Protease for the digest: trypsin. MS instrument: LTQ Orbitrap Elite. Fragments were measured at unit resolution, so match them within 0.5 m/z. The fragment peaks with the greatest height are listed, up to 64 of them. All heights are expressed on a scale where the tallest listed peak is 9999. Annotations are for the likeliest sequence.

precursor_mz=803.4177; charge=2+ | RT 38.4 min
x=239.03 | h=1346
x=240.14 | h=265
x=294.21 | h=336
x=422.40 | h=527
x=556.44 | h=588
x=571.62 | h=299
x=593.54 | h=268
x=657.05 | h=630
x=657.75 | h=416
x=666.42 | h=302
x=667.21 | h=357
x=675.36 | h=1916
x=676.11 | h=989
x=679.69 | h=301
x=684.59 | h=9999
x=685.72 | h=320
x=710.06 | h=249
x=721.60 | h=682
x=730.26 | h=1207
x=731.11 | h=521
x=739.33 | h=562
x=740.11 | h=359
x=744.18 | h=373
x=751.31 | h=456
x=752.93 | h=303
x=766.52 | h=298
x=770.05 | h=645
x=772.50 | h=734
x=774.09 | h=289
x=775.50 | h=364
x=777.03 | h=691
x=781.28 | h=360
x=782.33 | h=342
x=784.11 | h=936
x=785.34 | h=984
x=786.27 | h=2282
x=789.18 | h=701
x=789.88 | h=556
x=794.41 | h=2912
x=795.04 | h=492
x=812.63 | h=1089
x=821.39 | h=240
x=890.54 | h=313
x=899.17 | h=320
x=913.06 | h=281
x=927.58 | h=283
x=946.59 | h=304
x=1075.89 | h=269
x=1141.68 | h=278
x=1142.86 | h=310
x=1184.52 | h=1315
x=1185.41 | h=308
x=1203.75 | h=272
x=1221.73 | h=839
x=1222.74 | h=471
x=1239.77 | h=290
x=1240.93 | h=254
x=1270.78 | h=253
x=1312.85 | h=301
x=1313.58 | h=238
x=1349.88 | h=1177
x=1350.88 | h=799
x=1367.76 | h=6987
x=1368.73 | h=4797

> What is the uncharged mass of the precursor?
Subtract 1.00728 from the m/z and multiply the result by 2: 1604.821 Da.

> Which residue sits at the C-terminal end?
Lysine, written K.

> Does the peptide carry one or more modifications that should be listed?
No reportable modification.

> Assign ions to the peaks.
mz,ion
684.59,y5 or y11 2+
1367.76,y11
1368.73,y11 13C
675.36,y11-H2O 2+
239.03,b2
1184.52,b10
730.26,b12 2+
1349.88,y11-H2O
812.63,y6
422.40,y3
294.21,y2
1185.41,b10 13C
752.93,y12 2+
666.42,y5-H2O
1312.85,b11
927.58,y7
1141.68,y9
1270.78,y10

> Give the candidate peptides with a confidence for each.
THPETLDKFDKFK
How sure: 0.99